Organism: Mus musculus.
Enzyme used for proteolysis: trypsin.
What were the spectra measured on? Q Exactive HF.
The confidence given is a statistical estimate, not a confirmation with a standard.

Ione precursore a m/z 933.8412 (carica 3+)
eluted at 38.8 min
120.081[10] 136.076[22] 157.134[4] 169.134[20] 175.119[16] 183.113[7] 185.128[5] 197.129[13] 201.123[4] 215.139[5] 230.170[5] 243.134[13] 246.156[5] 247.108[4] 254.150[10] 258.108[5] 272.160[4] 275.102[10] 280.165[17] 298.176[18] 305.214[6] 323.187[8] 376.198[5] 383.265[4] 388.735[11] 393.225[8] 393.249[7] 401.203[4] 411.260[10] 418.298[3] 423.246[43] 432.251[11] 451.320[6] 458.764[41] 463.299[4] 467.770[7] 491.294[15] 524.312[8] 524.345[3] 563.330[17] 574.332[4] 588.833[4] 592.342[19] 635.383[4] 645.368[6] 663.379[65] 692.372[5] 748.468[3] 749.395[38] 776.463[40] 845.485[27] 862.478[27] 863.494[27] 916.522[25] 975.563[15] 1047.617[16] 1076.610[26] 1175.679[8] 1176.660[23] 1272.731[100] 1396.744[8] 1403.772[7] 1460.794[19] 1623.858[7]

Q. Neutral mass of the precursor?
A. The calculation (m/z − 1.00728) × 3 returns 2798.502 Da.

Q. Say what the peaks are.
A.
- y1, 175.119
- y2, 246.156
- y3, 393.225
- y5, 563.330
- y6, 692.372
- y7, 749.395
- y8, 862.478
- y9, 975.563
- y10, 1076.610
- y11, 1175.679
- y12, 1272.731
- y13, 1403.772
- y14, 1460.794
- y15, 1623.858
- b1, 491.294
- b2, 592.342
- b3, 663.379
- b4, 776.463
- b5, 863.494
- b7, 1047.617
- b8, 1176.660
- b10, 1396.744
- y3-17, 376.198
- b2-18, 574.332
- b3-18, 645.368
- b5-18, 845.485
- b6-18, 916.522
- a1, 463.299
- a3, 635.383
- a4, 748.468
- internal-AI-28, 157.134
- internal-PV-28, 169.134
- internal-IS-18, 183.113
- internal-AI, 185.128
- internal-PV, 197.129
- internal-IS, 201.123
- internal-TL, 215.139
- internal-LE, 243.134
- internal-AIS-18, 254.150
- internal-GEA, 258.108
- internal-AIS, 272.160
- internal-PVT-18, 280.165
- internal-PVT, 298.176
- internal-SALE, 401.203
- internal-PVTL, 411.260
- internal-PVTLI, 524.345
- imm. F, 120.081
- imm. Y, 136.076
- cleaved tag, 305.214

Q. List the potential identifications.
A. [TMTpro]-WTAISALEYGMPVTLIGEAVFAR (99%)

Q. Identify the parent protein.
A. 6-phosphogluconate dehydrogenase, decarboxylating (Pgd, Q9DCD0), residues 266 to 288.

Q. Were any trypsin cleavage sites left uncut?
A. No, none.

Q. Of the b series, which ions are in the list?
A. b1, b2, b3, b4, b5, b7, b8 and b10.

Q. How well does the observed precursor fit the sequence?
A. A theoretical m/z of 933.8407 puts the error at +0.6 ppm.